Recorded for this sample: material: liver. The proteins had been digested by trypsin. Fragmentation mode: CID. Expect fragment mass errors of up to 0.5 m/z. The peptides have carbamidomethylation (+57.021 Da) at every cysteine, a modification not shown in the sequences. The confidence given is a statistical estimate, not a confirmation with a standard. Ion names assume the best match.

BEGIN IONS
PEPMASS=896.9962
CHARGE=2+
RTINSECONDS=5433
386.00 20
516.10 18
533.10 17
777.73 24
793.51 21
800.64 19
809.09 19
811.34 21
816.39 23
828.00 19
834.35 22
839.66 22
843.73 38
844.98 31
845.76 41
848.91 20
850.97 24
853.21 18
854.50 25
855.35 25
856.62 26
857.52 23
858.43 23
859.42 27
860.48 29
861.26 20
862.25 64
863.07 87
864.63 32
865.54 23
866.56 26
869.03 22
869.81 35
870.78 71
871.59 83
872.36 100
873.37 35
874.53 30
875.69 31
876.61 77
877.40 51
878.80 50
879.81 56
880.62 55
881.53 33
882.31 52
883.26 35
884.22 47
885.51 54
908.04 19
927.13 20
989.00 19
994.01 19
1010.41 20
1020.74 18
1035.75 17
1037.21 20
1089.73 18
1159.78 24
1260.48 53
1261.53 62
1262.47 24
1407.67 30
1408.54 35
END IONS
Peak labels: no assignments
Call: no confident match